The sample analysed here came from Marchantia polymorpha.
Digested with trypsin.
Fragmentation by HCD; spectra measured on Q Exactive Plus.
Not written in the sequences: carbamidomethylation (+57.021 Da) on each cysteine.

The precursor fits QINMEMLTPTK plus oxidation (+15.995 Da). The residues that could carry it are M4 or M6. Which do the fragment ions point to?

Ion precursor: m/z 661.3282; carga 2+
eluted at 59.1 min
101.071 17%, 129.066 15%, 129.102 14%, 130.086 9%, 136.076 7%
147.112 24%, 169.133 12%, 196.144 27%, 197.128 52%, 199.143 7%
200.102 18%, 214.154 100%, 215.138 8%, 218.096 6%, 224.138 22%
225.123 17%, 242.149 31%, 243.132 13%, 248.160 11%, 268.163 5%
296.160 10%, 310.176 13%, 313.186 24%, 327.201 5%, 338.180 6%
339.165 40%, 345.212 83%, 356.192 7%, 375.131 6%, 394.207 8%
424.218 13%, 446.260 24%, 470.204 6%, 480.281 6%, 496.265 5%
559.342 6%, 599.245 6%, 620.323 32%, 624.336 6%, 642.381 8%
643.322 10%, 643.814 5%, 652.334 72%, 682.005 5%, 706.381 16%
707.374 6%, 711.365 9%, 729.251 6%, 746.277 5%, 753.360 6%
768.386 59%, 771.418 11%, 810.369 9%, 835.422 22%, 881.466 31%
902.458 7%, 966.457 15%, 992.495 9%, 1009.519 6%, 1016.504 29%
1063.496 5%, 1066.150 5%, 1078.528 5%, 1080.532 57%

The modification must be on M6, not on M4, to fit y6 at 706.381 and y7 at 835.422. The modification is on M6: QINMEM(ox)LTPTK.

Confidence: 0.99
Ion assignments:
- a2, 214.15
- y3, 345.21
- int LT-H2O, 197.13
- b3-NH3, 339.17
- b2, 242.15
- y9-CH4SO, 1016.50
- y1, 147.11
- y4, 446.26
- y7, 835.42
- b2-H2O, 224.14
- a1, 101.07
- b2-NH3, 225.12
- y6, 706.38
- y8, 966.46
- y1-H2O, 129.10
- y2, 248.16
- y7-CH4SO, 771.42
- y1-NH3, 130.09
- int LT, 215.14
- y6-CH4SO, 642.38
- b3, 356.19
- y8-CH4SO, 902.46
- b3-H2O, 338.18
- b4-NH3, 470.20
- y5, 559.34
- b5-NH3, 599.25
- int NME, 375.13
- b6-NH3, 746.28
- y3-H2O, 327.20